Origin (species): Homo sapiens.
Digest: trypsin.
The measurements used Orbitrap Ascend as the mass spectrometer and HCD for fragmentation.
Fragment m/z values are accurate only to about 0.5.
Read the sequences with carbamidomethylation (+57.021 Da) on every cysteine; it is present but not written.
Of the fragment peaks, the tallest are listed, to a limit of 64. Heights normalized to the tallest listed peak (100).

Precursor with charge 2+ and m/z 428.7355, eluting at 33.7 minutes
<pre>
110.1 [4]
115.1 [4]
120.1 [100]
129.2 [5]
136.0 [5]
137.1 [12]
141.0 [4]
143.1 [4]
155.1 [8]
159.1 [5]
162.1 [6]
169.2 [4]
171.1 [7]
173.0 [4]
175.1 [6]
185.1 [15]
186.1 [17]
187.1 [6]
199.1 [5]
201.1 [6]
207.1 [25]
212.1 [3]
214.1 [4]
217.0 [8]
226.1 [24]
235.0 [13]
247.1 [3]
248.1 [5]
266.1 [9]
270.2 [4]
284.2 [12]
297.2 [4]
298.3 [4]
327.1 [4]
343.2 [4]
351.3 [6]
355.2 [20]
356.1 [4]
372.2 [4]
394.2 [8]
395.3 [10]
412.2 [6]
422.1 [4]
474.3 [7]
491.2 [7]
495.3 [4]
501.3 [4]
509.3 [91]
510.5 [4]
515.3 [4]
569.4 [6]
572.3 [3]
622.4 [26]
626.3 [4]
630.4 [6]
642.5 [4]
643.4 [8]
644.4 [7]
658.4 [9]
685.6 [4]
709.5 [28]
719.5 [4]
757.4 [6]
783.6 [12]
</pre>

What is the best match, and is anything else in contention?
FSLPQEK(+8) (confidence 99%)

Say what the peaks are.
137.1 is y1-18 | 155.1 is y1 | 207.1 is a2 | 217.0 is b2-18 | 235.0 is b2 | 266.1 is y2-18 | 284.2 is y2 | 355.2 is y6^2+ | 394.2 is y3-18 | 395.3 is y3-17 | 412.2 is y3 | 491.2 is y4-18 | 509.3 is y4 | 510.5 is y4 isotope | 622.4 is y5 | 709.5 is y6

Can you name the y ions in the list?
y1, y2, y3, y4, y5 and y6.

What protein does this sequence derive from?
Nuclear pore complex protein Nup133 (NUP133, Q8WUM0), residues 435 to 441.

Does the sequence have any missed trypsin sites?
None present.